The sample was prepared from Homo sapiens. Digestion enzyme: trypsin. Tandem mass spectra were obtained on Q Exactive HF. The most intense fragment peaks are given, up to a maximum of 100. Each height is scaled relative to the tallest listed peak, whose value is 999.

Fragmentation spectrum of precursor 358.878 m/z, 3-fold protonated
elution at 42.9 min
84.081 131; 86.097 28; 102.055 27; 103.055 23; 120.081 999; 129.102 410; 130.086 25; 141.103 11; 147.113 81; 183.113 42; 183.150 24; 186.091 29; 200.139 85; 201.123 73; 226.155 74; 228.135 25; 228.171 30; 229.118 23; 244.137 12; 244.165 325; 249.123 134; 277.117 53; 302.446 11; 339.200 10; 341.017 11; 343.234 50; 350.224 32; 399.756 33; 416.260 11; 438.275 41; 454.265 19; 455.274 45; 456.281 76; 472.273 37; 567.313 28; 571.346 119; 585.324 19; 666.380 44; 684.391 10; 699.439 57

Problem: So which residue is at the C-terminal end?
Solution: Residue: lysine (K).

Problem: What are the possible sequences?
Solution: FEVKVQ(deam)VPK (prob. 99%)

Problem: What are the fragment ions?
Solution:
* 147.113 = y1
* 244.165 = y2
* 343.234 = y3
* 472.273 = y4
* 571.346 = y5
* 699.439 = y6
* 350.224 = y6^2
* 399.756 = y7^2
* 277.117 = b2
* 129.102 = y1-H2O
* 130.086 = y1-NH3
* 226.155 = y2-H2O
* 454.265 = y4-H2O
* 455.274 = y8-H2O^2
* 249.123 = a2
* 201.123 = internal EV-CO
* 228.171 = internal VK
* 229.118 = internal EV
* 456.281 = internal EVKV
* 84.081 = imm K-NH3
* 102.055 = imm E
* 120.081 = imm F

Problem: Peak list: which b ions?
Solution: b2.

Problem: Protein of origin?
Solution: Pregnancy zone protein (PZP, P20742), residues 228 to 236.